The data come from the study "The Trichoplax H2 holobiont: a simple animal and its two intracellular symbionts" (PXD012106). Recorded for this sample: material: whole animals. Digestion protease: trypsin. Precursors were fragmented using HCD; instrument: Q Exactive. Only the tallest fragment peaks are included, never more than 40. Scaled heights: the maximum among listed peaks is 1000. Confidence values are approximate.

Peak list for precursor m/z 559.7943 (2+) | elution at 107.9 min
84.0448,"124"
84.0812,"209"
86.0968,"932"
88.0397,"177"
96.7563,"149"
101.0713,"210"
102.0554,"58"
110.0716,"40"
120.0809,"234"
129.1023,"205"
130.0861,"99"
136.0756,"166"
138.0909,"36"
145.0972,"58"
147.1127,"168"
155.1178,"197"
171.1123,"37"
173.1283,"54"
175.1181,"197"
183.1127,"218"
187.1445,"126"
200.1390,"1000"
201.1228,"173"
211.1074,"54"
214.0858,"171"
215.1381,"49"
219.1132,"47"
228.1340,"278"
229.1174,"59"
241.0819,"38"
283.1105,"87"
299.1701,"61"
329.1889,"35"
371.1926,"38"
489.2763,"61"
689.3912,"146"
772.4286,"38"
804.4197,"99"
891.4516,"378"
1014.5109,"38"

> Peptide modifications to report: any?
No, there is none to report.

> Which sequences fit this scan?
NLSDSIQSVR (confidence 0.99)

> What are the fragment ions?
84.0448 → imm Q-NH3
86.0968 → imm L/I
88.0397 → imm D
101.0713 → imm Q
173.1283 → int(LS-CO)
175.1181 → y1
183.1127 → int(LS-H2O)
200.1390 → a2
201.1228 → int(LS)
211.1074 → b2-NH3
228.1340 → b2
489.2763 → y4
689.3912 → y6
804.4197 → y7
891.4516 → y8

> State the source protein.
Dynein axonemal assembly factor 5 TPR repeats domain-containing protein (TRIADDRAFT_51538, B3RJP4, Trichoplax adhaerens), residues 442 to 451.

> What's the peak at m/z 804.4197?
m/z: 804.4197 | Ion: y7 | Description: the last 7 residues (DSIQSVR), charge 1+

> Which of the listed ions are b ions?
b2.

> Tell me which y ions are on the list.
y1, y4, y6, y7 and y8.